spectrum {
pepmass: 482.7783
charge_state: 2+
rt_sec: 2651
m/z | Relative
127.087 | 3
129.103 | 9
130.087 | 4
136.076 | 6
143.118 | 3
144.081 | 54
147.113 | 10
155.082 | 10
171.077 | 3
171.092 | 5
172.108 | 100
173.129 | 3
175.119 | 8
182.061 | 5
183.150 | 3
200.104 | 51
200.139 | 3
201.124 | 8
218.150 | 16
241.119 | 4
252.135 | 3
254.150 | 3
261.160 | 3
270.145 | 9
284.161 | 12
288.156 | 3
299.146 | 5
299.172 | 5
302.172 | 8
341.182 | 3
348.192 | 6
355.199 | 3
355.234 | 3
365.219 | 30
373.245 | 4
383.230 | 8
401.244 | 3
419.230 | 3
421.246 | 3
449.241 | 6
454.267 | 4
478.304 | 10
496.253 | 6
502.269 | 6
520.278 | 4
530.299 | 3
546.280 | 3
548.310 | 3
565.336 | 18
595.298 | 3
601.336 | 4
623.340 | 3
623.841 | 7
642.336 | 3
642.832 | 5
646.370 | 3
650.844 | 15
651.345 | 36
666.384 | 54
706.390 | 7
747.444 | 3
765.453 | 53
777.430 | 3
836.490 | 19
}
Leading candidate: (cam)-AAVTSLFAK (confidence 85%)
Modifications: carbamidomethylation on the N-terminus
Elemental formula: C44H73N11O13
Calculated mass: 963.5389 Da
Precursor mass error: +3.2 ppm
Explained intensity: 65%
Cleavages seen: 8 of 8
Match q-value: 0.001
Labelled peaks: 129.10 (y1-H2O), 130.09 (y1-NH3), 147.11 (y1), 172.11 (a2), 200.10 (b2), 200.14 (y2-H2O), 201.12 (y2-NH3), 218.15 (y2), 261.16 (int(LF)), 270.15 (int(VTS-H2O)), 284.16 (int(TSL-H2O)), 288.16 (int(VTS)), 299.17 (b3), 302.17 (int(TSL)), 348.19 (y3-NH3), 365.22 (y3), 383.23 (y7++), 401.24 (int(VTSL)), 419.23 (int(SLFA)), 449.24 (int(TSLF)), 478.30 (y4), 548.31 (y5-NH3), 565.34 (y5), 666.38 (y6), 747.44 (y7-H2O), 765.45 (y7), 836.49 (y8)

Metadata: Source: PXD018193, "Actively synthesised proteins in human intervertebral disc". The sample was obtained from Homo sapiens. Experimental condition: material: nucleus pulposus; treatment: ex vivo explant culture with heavy arginine and lysine in hypoxia (1% oxygen); time: 7 days; medium: arginine- and lysine-free alpha-MEM with 10% dialysed FBS, Arg6 and Lys4. Protein cleavage by trypsin. Precursors were fragmented using HCD; instrument: Orbitrap Fusion Lumos.